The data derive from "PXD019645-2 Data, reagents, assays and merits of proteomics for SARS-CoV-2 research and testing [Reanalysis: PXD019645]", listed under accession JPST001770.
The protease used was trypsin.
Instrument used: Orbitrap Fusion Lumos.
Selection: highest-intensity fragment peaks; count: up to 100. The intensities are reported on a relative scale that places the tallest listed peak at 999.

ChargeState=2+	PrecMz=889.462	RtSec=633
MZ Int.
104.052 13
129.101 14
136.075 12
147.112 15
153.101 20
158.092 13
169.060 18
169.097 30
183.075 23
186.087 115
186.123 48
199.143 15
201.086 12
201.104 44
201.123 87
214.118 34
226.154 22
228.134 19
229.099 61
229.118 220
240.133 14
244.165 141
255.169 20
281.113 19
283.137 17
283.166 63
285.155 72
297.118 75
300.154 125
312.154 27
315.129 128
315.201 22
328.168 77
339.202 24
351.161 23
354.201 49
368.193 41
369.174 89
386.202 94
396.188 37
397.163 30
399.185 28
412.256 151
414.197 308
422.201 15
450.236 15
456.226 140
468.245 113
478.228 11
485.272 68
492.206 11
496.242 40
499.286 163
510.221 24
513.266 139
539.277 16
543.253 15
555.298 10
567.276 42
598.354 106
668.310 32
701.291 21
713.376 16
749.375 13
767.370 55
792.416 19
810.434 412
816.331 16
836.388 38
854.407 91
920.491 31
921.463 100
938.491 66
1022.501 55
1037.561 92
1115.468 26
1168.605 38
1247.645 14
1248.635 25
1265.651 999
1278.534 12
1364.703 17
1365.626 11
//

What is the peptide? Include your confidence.
1. VEANVPMVQPDVSPAPK: high

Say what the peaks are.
[(104.052, "immonium M"), (129.101, "y1-H2O"), (147.112, "y1"), (158.092, "int(AN-CO)"), (169.097, "int(PA)"), (183.075, "int(EA-H2O)"), (186.087, "int(AN)"), (186.123, "int(NV-CO)"), (201.086, "int(EA)"), (201.104, "int(PM-CO)"), (201.123, "a2"), (214.118, "int(NV)"), (226.154, "y2-H2O"), (228.134, "int(VQ)"), (229.099, "int(PM)"), (229.118, "b2"), (244.165, "y2"), (285.155, "int(ANV)"), (297.118, "int(EAN-H2O)"), (300.154, "b3"), (312.154, "int(PDV)"), (315.129, "int(EAN)"), (315.201, "y3"), (328.168, "int(VPM)"), (386.202, "a4"), (396.188, "b4-H2O"), (399.185, "int(PDVS)"), (412.256, "y4"), (414.197, "b4"), (456.226, "int(PMVQ)"), (485.272, "a5"), (496.242, "b5-NH3"), (499.286, "y5"), (513.266, "b5"), (567.276, "int(PDVSPA)"), (598.354, "y6"), (713.376, "y7"), (792.416, "y8-H2O"), (810.434, "y8"), (921.463, "y9-NH3"), (938.491, "y9"), (1037.561, "y10"), (1168.605, "y11"), (1247.645, "y12-H2O"), (1248.635, "y12-NH3"), (1265.651, "y12")]

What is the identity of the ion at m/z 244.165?
The ion observed at m/z 244.165 is y2. It represents the last 2 residues (PK), charge 1+.